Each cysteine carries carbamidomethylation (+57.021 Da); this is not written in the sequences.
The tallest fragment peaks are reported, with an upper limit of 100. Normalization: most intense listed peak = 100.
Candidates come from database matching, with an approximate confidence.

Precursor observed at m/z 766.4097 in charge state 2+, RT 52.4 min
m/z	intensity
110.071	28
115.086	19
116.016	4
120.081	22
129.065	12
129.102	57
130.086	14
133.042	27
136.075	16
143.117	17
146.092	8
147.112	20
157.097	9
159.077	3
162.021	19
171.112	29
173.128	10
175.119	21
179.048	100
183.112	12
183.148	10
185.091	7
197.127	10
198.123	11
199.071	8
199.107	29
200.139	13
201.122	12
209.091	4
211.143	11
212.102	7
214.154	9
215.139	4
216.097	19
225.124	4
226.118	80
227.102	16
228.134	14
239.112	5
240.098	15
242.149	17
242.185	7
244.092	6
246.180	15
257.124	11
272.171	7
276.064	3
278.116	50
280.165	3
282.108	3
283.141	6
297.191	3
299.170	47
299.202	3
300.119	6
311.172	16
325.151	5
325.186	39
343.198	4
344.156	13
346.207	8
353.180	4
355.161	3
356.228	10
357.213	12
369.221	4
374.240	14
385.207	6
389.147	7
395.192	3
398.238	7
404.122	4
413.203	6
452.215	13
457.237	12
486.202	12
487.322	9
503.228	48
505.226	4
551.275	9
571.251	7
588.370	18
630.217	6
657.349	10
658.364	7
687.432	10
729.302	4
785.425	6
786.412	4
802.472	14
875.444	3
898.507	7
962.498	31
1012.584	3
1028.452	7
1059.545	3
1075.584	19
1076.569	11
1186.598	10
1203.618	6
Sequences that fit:
1) LSQQLCDVTLQVK - 99%
Precursor mass error: -1.8 ppm | Intensity explained: 31% | Protein's organism: Homo sapiens | Neutral mass: 1530.805 Da
Assigned peaks:
  129.102 y1-H2O
  325.186 int. TLQ-H2O
  962.498 y8
  133.042 imm C(cam)
  147.112 y1
  1075.584 y9
  588.370 y5
  311.172 b3-H2O
  246.180 y2
  130.086 y1-NH3
  802.472 y7
  374.240 y3
  344.156 int. SQQ
  183.112 b2-H2O
  201.122 b2
  357.213 y3-NH3
  457.237 b4
  173.128 a2
  657.349 y11-H2O^2+
  687.432 y6
  356.228 y3-H2O
  1186.598 y10-NH3
  487.322 y4
  389.147 int. LCD
  1028.452 b9-NH3
  785.425 y7-NH3
  1203.618 y10
  343.198 int. TLQ

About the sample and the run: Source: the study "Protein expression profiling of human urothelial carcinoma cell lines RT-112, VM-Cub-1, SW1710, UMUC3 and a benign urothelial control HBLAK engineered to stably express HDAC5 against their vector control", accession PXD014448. Species: Homo sapiens. Conditions of this sample: strain: VM-CUB-1; material: cultured cells; genotype: HDAC5 overexpression (lentiviral); health: urothelial carcinoma; medium: DMEM GlutaMAX with 10% fetal calf serum. Protein cleavage by trypsin. MS instrument: Q Exactive | fragmentation: HCD.